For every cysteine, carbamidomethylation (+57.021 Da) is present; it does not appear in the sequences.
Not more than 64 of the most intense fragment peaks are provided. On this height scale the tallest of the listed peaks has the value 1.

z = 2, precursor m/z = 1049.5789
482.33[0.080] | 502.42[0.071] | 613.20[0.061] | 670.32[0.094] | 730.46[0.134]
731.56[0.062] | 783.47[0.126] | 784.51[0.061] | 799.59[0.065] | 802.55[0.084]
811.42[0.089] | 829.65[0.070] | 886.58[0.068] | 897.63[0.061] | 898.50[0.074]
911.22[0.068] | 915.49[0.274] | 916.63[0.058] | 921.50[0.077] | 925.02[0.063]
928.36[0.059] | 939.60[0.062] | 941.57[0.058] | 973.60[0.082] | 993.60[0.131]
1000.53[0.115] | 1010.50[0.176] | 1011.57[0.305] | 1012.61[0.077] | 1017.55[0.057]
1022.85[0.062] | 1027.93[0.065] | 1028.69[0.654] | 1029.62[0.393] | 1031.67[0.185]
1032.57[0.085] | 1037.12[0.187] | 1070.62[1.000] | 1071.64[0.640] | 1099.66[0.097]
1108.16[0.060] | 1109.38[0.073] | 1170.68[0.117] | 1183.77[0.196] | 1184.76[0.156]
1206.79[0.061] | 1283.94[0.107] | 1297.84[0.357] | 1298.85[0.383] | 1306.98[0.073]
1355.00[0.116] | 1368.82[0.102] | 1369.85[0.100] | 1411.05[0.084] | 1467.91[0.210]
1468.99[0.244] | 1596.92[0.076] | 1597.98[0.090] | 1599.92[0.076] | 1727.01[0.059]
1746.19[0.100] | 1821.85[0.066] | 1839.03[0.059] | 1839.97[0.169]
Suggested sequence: TVDALMGLNLPSGVDIEIKL
Confidence in the match: 99%
Calculated mass: 2097.1391 Da
Organism: Staphylococcus aureus
Neutral mass: 2097.143 Da
Labelled peaks:
1070.62	y10
1028.69	b10
1071.64	y10 13C
1029.62	b10 13C
1297.84	y12
1011.57	b10-NH3
915.49	b9
1467.91	y14
1183.77	y11
1010.50	b10-H2O
1184.76	y11 13C
730.46	y6
783.47	b8-H2O
1368.82	b14
1369.85	b14 13C
670.32	b7-H2O
1597.98	b16 13C
1411.05	y13
973.60	y9
482.33	b5-H2O
1012.61	b10-NH3 13C
1596.92	b16
898.50	b9-NH3
502.42	y4
829.65	y7
886.58	y8
1821.85	b18-NH3
731.56	y6 13C
784.51	b8-H2O 13C
897.63	b9-H2O
1839.03	b18
916.63	b9 13C

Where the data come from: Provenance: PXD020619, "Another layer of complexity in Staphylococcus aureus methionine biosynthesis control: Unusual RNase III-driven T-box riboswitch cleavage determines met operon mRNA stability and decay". The sample was taken from Staphylococcus aureus subsp. aureus str. Newman. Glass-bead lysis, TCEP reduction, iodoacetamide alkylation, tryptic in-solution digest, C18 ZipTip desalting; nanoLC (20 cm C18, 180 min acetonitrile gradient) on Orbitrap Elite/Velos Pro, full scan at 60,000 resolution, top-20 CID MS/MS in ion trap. The digestion used trypsin. Fragmentation was carried out by CID. Fragment m/z values are accurate only to about 0.5.